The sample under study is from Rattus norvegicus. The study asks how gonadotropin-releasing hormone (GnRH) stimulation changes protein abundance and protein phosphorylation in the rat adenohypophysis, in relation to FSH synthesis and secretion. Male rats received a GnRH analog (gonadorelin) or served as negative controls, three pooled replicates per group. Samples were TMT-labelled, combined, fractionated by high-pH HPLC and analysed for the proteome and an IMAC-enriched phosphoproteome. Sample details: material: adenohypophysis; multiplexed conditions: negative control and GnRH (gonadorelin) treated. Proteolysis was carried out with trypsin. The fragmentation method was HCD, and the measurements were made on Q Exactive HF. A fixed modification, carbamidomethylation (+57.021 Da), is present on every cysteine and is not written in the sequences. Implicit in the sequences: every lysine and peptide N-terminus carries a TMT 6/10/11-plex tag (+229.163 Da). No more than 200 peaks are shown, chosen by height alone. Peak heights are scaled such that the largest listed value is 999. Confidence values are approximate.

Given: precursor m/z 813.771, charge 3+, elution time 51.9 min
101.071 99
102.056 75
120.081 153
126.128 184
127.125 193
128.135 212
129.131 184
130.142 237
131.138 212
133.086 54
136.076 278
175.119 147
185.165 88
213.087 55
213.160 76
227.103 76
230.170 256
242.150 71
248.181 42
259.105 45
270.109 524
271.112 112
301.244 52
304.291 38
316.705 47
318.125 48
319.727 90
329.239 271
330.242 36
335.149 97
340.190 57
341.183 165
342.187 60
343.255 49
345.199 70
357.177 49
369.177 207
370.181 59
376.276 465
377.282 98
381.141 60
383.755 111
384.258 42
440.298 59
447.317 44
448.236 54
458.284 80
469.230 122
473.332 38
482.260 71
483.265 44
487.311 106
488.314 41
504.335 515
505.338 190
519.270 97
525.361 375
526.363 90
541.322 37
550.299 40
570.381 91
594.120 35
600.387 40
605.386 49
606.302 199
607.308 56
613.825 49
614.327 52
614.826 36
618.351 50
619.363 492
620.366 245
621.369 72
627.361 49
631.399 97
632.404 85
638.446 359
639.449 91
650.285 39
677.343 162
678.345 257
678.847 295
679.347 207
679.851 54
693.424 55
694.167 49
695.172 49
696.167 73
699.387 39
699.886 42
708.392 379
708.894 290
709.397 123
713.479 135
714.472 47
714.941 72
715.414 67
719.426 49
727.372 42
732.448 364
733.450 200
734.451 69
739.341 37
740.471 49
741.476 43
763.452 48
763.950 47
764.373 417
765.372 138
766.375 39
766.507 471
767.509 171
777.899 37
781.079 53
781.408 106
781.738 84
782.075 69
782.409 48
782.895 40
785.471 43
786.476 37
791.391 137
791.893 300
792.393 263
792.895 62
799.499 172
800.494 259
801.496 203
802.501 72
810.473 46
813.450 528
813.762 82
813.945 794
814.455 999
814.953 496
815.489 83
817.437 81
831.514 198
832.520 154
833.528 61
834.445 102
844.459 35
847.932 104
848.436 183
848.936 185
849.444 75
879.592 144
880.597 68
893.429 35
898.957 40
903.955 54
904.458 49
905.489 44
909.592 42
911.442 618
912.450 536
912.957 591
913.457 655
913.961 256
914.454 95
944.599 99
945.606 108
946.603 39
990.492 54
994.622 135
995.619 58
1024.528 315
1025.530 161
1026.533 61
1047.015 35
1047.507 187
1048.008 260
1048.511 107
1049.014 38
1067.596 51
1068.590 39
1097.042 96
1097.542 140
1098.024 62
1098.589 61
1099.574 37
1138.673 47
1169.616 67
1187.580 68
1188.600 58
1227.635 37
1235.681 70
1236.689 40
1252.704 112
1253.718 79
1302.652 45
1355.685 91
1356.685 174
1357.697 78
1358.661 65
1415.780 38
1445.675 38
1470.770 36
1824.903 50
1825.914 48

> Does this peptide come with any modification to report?
No, nothing to report.

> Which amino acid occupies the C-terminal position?
Arginine, R.

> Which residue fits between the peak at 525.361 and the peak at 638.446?
Spacing 113.085 -> leucine or isoleucine (L/I), residue mass 113.084.

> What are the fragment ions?
175.119 [y1 +R]; 335.149 [y2 +C]; 448.236 [y3 +I]; 519.270 [y4 +A]; 606.302 [y5 +S]; 677.343 [y6 +A]; 764.373 [y7 +S]; 911.442 [y8 +F]; 1024.528 [y9 +L]; 1187.580 [y10 +Y]; 1358.661 [y12 +GN]; 1445.675 [y13 +S]; 329.239 [b1 +V]; 525.361 [b3 +PV]; 638.446 [b4 +L]; 766.507 [b5 +Q]; 879.592 [b6 +L]; 994.622 [b7 +D]; 1138.673 [b9 +SG]; 1252.704 [b10 +N]; 1415.780 [b11 +Y]; 318.125 [y2-NH3]; 893.429 [y8-H2O]; 1047.015 [y19-H2O^2]; 1047.507 [y19-NH3^2]; 1235.681 [b10-NH3]; 301.244 [a1]; 259.105 [internal SGN]; 357.177 [internal QLD]; 101.071 [imm(Q)]; 120.081 [imm(F)]; 136.076 [imm(Y)]; 230.170 [tag ion]; 126.128 [reporter]; 127.125 [reporter]; 128.135 [reporter]; 129.131 [reporter]; 130.142 [reporter]; 131.138 [reporter]; 330.242 [b1 isotope]; 526.363 [b3 isotope]; 607.308 [y5 isotope]; 639.449 [b4 isotope]; 765.372 [y7 isotope]; 766.375 [y7 2nd isotope]; 767.509 [b5 isotope]; 880.597 [b6 isotope]; 912.450 [y8 isotope]; 995.619 [b7 isotope]; 1025.530 [y9 isotope]; 1026.533 [y9 2nd isotope]; 1048.008 [y19-NH3^2 isotope]; 1048.511 [y19-NH3^2 2nd isotope]; 1049.014 [y19-NH3^2 3rd isotope]; 1236.689 [b10-NH3 isotope]; 1253.718 [b10 isotope]

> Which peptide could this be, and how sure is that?
VPVLQLDSGNYLFSASAICR
Conf.: high
Likely also present: ILFHGEGDQEPELEPGDVIIVLDQK (4+, m/z 812.94): 376.276 [y1]; 504.335 [y2]; 619.363 [y3]; 732.448 [y4]; 740.471 [b4]; 831.514 [y5]; 944.599 [y6]; 1355.685 [b10]